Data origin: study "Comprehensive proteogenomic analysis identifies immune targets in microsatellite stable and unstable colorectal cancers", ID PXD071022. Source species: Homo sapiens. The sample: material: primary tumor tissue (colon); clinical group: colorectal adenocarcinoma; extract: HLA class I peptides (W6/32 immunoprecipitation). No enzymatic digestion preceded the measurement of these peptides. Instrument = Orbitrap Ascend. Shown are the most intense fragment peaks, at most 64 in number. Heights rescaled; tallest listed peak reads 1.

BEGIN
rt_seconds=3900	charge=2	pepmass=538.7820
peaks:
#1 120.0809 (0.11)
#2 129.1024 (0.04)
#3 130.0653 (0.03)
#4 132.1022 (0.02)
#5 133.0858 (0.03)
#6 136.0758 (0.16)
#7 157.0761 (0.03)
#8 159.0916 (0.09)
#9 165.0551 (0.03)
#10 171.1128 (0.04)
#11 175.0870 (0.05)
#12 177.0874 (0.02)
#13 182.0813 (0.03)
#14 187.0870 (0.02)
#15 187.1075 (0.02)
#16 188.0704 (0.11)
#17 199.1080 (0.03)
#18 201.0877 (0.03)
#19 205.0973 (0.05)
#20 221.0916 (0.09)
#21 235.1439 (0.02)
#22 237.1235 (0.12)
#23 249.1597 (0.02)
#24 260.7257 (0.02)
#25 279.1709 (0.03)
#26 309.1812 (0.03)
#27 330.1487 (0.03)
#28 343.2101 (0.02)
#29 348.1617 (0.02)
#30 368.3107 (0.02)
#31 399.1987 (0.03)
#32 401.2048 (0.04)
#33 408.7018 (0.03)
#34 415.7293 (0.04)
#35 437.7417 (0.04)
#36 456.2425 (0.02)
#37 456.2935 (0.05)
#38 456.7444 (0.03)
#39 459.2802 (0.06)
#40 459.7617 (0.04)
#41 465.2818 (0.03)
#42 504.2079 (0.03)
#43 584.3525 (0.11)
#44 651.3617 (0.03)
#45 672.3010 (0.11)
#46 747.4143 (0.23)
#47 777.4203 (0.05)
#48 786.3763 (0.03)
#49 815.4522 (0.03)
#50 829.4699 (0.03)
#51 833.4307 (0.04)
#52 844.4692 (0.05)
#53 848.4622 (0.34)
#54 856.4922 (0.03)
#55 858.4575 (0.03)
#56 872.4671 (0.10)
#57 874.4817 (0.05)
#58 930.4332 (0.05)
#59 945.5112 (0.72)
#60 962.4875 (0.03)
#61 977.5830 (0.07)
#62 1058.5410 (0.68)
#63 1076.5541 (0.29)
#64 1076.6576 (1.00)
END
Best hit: MPTYQIRAP
Assignment confidence: secure, 99%
Lower-ranked matches: none in contention
Formula: C48H77N13O13S | Mass error: +0.9 ppm | Share of listed intensity explained: 34% | Cleavages seen: 7 of 8 | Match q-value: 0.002 | From protein: cAMP-responsive element modulator (CREM, Q03060) | Taxon: Homo sapiens | Observed mass: 1075.549 Da | Order taken from the database: A8-P9
Ions assigned: {"immonium Y": 136.08, "y2": 187.11, "b3": 330.15, "y3": 343.21, "y7-H2O(2+)": 415.73, "y4": 456.29, "y5": 584.35, "y6": 747.41, "y7": 848.46, "y8": 945.51, "precursor": 1076.55}